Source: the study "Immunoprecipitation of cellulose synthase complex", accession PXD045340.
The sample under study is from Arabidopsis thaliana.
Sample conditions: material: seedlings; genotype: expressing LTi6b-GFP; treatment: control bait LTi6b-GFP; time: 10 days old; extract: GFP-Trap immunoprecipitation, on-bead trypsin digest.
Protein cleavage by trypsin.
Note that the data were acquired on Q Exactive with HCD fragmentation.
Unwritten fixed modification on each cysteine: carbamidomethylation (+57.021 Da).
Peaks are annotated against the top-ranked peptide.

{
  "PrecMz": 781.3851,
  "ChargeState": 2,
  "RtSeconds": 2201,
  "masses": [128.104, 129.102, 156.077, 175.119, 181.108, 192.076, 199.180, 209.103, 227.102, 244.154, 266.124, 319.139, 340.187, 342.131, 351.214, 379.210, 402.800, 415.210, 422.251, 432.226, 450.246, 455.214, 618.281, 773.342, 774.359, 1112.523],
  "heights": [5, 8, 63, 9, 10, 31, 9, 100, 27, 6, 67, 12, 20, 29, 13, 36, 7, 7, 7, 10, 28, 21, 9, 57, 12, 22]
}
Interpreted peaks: y1 (156.077) | y2 (319.139) | y3 (432.226) | y6 (773.342) | y9 (1112.523) | b2 (209.103) | b3 (266.124) | b4 (379.210) | b5 (450.246) | a2 (181.108) | a4 (351.214) | a5 (422.251) | internal PE (227.102) | internal PEI (340.187) | internal PED (342.131) | internal IPED (455.214) | internal PEDLY (618.281)
Suggested sequence: AHGLAPEIPEDLYH [firm, 99%]
Chemical formula: C71H104N18O22
Error: -1.0 ppm
Share of listed intensity explained: 85%
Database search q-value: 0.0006
Observed mass: 1560.756 Da
Cleavage: one end was not made by the enzyme